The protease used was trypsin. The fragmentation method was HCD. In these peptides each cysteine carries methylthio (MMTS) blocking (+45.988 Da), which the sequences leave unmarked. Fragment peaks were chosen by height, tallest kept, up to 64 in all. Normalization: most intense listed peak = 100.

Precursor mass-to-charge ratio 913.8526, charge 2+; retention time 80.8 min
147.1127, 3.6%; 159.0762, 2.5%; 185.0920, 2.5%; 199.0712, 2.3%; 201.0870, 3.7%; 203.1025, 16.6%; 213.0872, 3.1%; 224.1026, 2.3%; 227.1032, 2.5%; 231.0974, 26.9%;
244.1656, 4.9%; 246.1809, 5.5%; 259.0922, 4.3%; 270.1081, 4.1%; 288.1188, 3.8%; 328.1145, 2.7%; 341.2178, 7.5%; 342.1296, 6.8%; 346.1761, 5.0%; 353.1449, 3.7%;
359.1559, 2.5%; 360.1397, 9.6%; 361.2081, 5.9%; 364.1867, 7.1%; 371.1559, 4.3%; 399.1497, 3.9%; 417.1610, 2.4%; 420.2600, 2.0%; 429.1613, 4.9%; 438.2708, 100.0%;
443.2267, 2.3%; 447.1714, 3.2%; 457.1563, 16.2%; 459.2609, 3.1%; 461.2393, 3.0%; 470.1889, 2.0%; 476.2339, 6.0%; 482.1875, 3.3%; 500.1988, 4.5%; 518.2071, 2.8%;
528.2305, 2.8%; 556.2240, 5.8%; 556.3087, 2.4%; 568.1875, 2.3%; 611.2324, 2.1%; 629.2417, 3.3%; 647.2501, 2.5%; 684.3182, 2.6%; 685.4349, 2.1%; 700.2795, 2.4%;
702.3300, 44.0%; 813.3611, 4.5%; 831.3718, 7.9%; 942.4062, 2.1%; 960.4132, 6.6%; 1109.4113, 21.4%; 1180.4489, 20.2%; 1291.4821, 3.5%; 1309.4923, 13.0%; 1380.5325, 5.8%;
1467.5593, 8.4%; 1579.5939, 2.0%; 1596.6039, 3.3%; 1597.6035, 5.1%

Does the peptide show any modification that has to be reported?
Negative.

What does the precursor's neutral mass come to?
1825.691 Da. Working: subtract the proton mass 1.00728 from the m/z, then multiply by 2.

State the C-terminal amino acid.
Lysine, K.

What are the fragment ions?
147.1127 (y1), 159.0762 (int(SA)), 201.0870 (int(AE)), 203.1025 (a2), 213.0872 (b2-H2O), 227.1032 (int(EP)), 231.0974 (b2), 246.1809 (y2), 259.0922 (int(EE)), 270.1081 (int(ESA-H2O)), 288.1188 (int(ESA)), 342.1296 (b3-H2O), 359.1559 (int(SAEA)), 360.1397 (b3), 361.2081 (y3), 417.1610 (int(EESA)), 429.1613 (b4-H2O), 447.1714 (b4), 457.1563 (int(PEDD)), 476.2339 (y4), 500.1988 (b5-H2O), 518.2071 (b5), 556.2240 (int(PEDDV)), 629.2417 (b6-H2O), 647.2501 (b6), 684.3182 (y6-H2O), 700.2795 (b7-H2O), 702.3300 (y6), 813.3611 (y7-H2O), 831.3718 (y7), 942.4062 (y8-H2O), 960.4132 (y8), 1109.4113 (y9), 1180.4489 (y10), 1291.4821 (y11-H2O), 1309.4923 (y11), 1380.5325 (y12), 1467.5593 (y13), 1596.6039 (y14), 1597.6035 (y14 iso1)

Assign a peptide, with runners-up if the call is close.
TEESAEACEEPEDDVK (0.99)

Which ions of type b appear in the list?
b2, b3, b4, b5 and b6.

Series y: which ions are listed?
y1, y2, y3, y4, y6, y7, y8, y9, y10, y11, y12, y13 and y14.